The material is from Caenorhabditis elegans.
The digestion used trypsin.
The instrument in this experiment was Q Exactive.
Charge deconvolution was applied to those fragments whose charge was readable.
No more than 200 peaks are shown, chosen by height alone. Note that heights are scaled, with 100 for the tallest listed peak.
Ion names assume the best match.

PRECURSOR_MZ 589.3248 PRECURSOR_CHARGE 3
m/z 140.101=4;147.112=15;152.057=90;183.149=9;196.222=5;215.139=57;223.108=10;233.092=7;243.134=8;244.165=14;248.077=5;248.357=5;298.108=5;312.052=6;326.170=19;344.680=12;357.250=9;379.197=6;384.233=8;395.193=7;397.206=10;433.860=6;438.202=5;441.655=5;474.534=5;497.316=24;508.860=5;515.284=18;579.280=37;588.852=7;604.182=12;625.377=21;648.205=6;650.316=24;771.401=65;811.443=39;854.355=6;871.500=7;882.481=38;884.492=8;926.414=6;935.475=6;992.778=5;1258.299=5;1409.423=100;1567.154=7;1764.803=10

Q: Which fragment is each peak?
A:
  147.11 y1 +K
  244.17 y2 +P
  771.40 y7
  884.49 y8 +I
  384.23 b3 +RNL
  497.32 b4 +L
  625.38 b5 +Q
  811.44 b7 +AD
  882.48 b8 +A

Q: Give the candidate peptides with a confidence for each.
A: RNLLQADAISNQPTPK (confidence 0.99)

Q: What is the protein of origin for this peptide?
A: A-to-I RNA editing regulator adr-1 (adr-1, Q9U3D6), residues 275 to 290.

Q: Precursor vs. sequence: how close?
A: Compared with the calculated m/z (589.3234), the error amounts to +2.4 ppm.

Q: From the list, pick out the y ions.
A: y1, y2, y7 and y8.